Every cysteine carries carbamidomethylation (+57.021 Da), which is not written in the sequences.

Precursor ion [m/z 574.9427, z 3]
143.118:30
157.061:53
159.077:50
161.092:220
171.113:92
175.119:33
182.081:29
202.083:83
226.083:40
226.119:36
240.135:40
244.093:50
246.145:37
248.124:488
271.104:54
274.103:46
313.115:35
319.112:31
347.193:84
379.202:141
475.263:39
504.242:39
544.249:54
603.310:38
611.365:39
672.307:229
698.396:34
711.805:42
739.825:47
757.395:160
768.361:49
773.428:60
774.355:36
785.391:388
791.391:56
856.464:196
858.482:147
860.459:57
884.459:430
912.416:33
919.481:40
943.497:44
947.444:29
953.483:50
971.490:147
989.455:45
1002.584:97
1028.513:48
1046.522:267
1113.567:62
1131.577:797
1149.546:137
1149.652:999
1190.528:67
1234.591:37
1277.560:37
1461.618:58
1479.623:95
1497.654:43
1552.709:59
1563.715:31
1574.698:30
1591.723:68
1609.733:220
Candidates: {"IGGSSSGEEKKNESSNL": "strong, 90%"}
Modifications: none
Chemical formula: C68H115N21O31
Calculated mass: 1721.8068 Da
Error: -0.3 ppm
Explained intensity: 9%
Bond coverage: 7 of 16
Protein match: Beta-lactamase-like protein 2 homolog (Y53F4B.39, Q95Q18)
Location: 279-295
Protein's organism: Caenorhabditis elegans
Residues whose order the peaks leave open: G3-S6, G7-E9, K11-S15
Peak labels: 1609.733 [y16], 171.113 [b2], 1591.723 [b16], 1552.709 [y15], 791.391 [y7], 919.481 [y8], 1234.591 [y11], 246.145 [y2], 1574.698 [b16-NH3], 143.118 [a2]

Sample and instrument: The sample was taken from Caenorhabditis elegans. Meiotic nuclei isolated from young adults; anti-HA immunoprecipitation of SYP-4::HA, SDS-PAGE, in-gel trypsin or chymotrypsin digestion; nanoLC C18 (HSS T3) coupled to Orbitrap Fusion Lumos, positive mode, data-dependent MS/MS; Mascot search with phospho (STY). Conditions of this sample: strain: syp-4::ha(ie29); gfp::cosa-1(meIs8); genotype: HA-tagged SYP-4, GFP-tagged COSA-1; material: meiotic nuclei from germline; time: young adult (48 hours after L1); medium: peptone-enriched nematode growth medium with E. coli OP50; treatment: bait: anti-HA antibody (SYP-4::HA); extract: anti-HA immunoprecipitation, in-gel digestion. Peptides were produced with chymotrypsin as the protease.